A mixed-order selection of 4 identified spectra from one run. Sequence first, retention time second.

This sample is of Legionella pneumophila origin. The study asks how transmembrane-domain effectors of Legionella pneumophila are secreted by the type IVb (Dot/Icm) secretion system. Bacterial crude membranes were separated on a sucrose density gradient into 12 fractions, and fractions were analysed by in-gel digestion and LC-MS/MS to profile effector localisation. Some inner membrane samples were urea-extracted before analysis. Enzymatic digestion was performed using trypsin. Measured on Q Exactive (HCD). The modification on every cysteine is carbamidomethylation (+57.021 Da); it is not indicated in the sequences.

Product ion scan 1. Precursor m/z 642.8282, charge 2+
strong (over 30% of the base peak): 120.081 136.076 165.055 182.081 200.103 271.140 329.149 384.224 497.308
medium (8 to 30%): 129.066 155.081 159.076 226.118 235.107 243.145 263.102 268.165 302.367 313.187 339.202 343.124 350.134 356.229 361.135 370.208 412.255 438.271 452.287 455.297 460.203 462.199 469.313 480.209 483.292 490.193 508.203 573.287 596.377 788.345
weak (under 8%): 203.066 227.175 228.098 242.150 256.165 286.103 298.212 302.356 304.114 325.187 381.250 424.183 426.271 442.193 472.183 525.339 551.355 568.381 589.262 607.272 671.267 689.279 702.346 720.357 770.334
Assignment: GAAAILVGTSDFY, near certain, 99%
Labelled peaks:
imm. F: 120.081
b(2): 129.066
imm. Y: 136.076
internal-GT: 159.076
y(1): 182.081
b(3): 200.103
internal-SD: 203.066
internal-IL: 227.175
internal-DF-28: 235.107
a(4): 243.145
internal-AAI: 256.165
internal-DF: 263.102
b(4): 271.140
internal-TSD-18: 286.103
internal-AIL: 298.212
internal-TSD: 304.114
y(2): 329.149
internal-SDF: 350.134
a(5): 356.229
internal-GTSD: 361.135
b(5): 384.224
a(6): 469.313
b(6): 497.308
a(7): 568.381
b(7): 596.377
y(6)-18: 671.267
y(6): 689.279
y(7)-18: 770.334
y(7): 788.345
Retention time: 45.0 min

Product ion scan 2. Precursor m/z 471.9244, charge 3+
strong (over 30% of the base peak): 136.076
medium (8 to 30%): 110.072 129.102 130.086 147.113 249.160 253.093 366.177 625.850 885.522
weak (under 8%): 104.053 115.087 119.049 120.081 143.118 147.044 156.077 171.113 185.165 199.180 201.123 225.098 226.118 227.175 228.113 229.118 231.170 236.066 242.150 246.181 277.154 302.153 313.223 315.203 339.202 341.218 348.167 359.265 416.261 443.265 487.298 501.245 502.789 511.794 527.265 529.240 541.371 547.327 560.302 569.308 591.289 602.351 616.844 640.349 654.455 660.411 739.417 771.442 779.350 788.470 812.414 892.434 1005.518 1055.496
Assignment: YLDHPQLGMLVK, near certain, 99%
Labelled peaks:
imm. M: 104.053
imm. H: 110.072
y(1)-18: 129.102
y(1)-17: 130.086
imm. Y: 136.076
internal-LG-28: 143.118
y(1): 147.113
internal-LG: 171.113
internal-LD-28: 201.123
internal-DH-28: 225.098
internal-PQ: 226.118
internal-LD: 229.118
internal-QL: 242.150
y(2): 246.181
a(2): 249.160
internal-DH: 253.093
b(2): 277.154
internal-LGM: 302.153
internal-PQL: 339.202
y(3): 359.265
internal-LDH: 366.177
y(8)(2+): 443.265
a(4): 501.245
y(9)(2+): 511.794
internal-PQLGM: 527.265
b(4): 529.240
y(5): 547.327
y(10)-18(2+): 560.302
y(10)(2+): 569.308
y(11)-18(2+): 616.844
y(11)(2+): 625.850
internal-PQLGML: 640.349
y(6): 660.411
y(7)-17: 771.442
y(7): 788.470
y(8): 885.522
b(9): 1055.496
Retention time: 29.7 min

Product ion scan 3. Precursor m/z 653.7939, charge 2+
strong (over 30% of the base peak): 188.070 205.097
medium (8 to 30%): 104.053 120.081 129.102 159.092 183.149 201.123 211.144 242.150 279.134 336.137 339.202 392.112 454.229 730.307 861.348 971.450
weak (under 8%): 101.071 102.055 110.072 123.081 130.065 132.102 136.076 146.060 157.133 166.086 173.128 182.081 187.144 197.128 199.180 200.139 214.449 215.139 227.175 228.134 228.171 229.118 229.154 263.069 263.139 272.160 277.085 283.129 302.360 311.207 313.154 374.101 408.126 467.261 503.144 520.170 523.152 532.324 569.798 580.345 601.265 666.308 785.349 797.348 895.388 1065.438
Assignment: AGIPLQDM[Oxidation]EMW, near certain, 99%
Labelled peaks:
a(2): 101.071
imm. E: 102.055
imm. M: 104.053
imm. W: 159.092
y(1): 205.097
b(3): 242.150
a(4): 311.207
y(2): 336.137
b(4): 339.202
internal-DM[Oxidation]E-18: 374.101
internal-DM[Oxidation]E: 392.112
internal-M[Oxidation]EM: 408.126
internal-PLQD: 454.229
internal-QDM[Oxidation]E: 520.170
internal-DM[Oxidation]EM: 523.152
b(6): 580.345
internal-PLQDM[Oxidation]: 601.265
internal-PLQDM[Oxidation]E: 730.307
b(9): 971.450
y(8): 1065.438
Retention time: 42.5 min

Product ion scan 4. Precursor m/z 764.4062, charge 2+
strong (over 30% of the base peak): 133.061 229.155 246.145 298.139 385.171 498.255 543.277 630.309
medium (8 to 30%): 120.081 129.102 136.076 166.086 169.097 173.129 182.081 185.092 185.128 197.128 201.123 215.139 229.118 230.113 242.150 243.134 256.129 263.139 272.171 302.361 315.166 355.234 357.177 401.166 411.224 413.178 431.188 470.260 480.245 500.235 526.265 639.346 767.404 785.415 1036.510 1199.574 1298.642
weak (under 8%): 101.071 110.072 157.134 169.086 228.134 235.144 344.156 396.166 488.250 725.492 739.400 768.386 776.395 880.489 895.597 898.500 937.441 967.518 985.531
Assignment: TQNSILGAISPAELN, near certain, 99%
Labelled peaks:
imm. Q: 101.071
y(1): 133.061
y(2)-18: 228.134
y(2)-17: 229.118
b(2): 230.113
internal-LGA: 242.150
y(2): 246.145
internal-SPA: 256.129
internal-PAE: 298.139
internal-NSI: 315.166
b(3): 344.156
internal-ILGA: 355.234
y(3)-18: 357.177
internal-SPAE: 385.171
internal-PAEL: 411.224
b(4)-18: 413.178
b(4): 431.188
b(5)-18: 526.265
y(5): 543.277
y(6): 630.309
b(6)-18: 639.346
b(8)-18: 767.404
b(8)-17: 768.386
b(8): 785.415
b(9)-18: 880.489
b(9): 898.500
b(10)-18: 967.518
b(10): 985.531
Retention time: 43.0 min